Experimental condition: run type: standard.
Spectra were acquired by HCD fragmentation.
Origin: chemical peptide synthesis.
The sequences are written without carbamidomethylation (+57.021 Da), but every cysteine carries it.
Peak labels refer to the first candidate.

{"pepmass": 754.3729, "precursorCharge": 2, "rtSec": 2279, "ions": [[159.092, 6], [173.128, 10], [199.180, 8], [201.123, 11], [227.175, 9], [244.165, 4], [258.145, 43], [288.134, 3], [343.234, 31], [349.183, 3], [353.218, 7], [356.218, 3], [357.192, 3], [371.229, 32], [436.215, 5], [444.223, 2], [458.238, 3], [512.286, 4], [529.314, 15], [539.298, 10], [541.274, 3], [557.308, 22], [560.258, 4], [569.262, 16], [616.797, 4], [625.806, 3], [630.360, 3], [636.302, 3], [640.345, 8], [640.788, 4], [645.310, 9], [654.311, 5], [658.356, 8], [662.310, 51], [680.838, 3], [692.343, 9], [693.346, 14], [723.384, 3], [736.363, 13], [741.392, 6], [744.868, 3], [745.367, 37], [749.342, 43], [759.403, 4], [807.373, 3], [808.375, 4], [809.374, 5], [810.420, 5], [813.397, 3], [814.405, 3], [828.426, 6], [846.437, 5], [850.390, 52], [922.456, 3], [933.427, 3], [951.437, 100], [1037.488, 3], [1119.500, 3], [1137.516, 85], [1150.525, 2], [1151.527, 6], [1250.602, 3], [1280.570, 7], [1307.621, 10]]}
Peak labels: 349.183 -> y3 +SSR, 436.215 -> y4 +S, 662.310 -> y6 +PE, 749.342 -> y7 +S, 850.390 -> y8 +T, 951.437 -> y9 +T, 1137.516 -> y10 +W, 569.262 -> y10++, 1250.602 -> y11 +L, 625.806 -> y11++, 1307.621 -> y12 +G, 654.311 -> y12++, 201.123 -> b2 +SL, 258.145 -> b3 +G, 371.229 -> b4 +L, 557.308 -> b5 +W, 658.356 -> b6 +T, 759.403 -> b7 +T, 846.437 -> b8 +S, 933.427 -> y9-H2O, 1119.500 -> y10-H2O, 560.258 -> y10-H2O++, 616.797 -> y11-H2O++, 645.310 -> y12-H2O++, 353.218 -> b4-H2O, 539.298 -> b5-H2O, 640.345 -> b6-H2O, 741.392 -> b7-H2O, 828.426 -> b8-H2O, 173.128 -> a2, 343.234 -> a4, 529.314 -> a5, 630.360 -> a6, 745.367 -> precursor-H2O++, 288.134 -> internal WT, 357.192 -> internal GLW, 458.238 -> internal GLWT, 159.092 -> Imm-W
Peptide call: SLGLWTTSPESSSR
Certainty: 99%
Could also be: n/a
Mass error: -0.1 ppm | Share of listed intensity explained: 84% | Backbone bonds with an ion: 9 of 13 | Observed mass: 1506.731 Da | Residues the ladder does not order: S1-L2, P9-E10, S12-R14